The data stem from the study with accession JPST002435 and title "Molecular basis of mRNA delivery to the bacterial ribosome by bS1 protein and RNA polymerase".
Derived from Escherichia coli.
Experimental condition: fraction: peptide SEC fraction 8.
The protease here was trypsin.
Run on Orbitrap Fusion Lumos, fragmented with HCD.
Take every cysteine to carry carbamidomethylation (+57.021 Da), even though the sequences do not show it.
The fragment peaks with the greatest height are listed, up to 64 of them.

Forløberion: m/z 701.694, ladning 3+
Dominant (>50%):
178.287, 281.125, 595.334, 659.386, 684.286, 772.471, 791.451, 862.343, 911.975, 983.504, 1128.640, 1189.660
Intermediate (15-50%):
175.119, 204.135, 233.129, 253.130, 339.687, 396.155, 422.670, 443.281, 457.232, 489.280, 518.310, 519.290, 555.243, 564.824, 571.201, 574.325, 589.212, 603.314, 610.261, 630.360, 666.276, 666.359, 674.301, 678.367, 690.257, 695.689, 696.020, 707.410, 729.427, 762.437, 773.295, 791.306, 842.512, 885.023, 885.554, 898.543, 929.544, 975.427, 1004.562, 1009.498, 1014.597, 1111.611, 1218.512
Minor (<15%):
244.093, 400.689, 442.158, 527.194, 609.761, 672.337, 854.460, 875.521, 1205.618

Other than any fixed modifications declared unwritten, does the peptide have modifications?
Yes, the following: methylation on E2.

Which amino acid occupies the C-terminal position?
Arginine [R].

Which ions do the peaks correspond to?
[(175.119, "y_1 +R"), (659.386, "y_5"), (772.471, "y_6 +I"), (885.554, "y_7 +L"), (443.281, "y_7++"), (1014.597, "y_8 +E"), (1128.640, "y_9 +N"), (564.824, "y_9++"), (707.410, "y_12++ +TAI"), (854.460, "y_14++ +MY"), (911.975, "y_15++ +D"), (983.504, "y_16++ +E[Methyl]"), (281.125, "b_2 +HE[Methyl]"), (396.155, "b_3 +D"), (527.194, "b_4 +M"), (690.257, "b_5 +Y"), (791.306, "b_6 +T"), (862.343, "b_7 +A"), (975.427, "b_8 +I"), (1218.512, "b_10 +NE"), (609.761, "b_10++"), (1111.611, "y_9-NH3"), (773.295, "b_6-H2O"), (422.670, "b_7-H2O++"), (253.130, "a_2"), (695.689, "precursor-H2O+++"), (696.020, "precursor-NH3+++"), (244.093, "internal NE"), (610.261, "b_10++ 13C")]

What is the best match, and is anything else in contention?
HE[Methyl]DMYTAINELINKLER
Estimated confidence: fairly high, 90%

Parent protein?
Ribosome-associated factor Y (yfiA, P0AD51), residues 67 to 83.